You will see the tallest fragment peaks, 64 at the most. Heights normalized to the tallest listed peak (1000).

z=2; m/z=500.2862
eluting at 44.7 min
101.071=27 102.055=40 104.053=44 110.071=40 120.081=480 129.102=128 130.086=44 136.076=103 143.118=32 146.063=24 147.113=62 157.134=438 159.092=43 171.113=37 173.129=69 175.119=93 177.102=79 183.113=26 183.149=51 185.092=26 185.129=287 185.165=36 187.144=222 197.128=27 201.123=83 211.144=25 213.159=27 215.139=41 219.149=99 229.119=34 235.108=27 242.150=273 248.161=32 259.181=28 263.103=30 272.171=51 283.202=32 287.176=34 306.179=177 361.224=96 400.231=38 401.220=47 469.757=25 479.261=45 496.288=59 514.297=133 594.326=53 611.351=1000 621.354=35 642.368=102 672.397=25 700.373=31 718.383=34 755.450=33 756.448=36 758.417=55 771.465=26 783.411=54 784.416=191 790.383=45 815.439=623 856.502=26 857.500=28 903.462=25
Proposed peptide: ALGFPLERP [very high]
Modified residues: none
Molecular formula: C47H74N12O12
Matched intensity: 60%
Cleavage: one end was not made by the enzyme
Interpreted peaks:
ion	m/z
y2	272.171
y4	514.297
y5	611.351
y5²⁺	306.179
y6	758.417
y7	815.439
b2	185.129
b3	242.150
y4-H2O	496.288
y5-NH3	594.326
a2	157.134
LG-CO internal	143.118
LG internal	171.113
PL-CO internal	183.149
PL internal	211.144
imm. E	102.055
imm. F	120.081

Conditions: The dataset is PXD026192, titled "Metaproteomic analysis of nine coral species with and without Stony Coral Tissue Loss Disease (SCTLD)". Conditions of this sample: organism: Dichocoenia stokesii; material: coral nubbin (tissue with skeleton). The protease here was trypsin. The spectra were recorded on Orbitrap Fusion Lumos.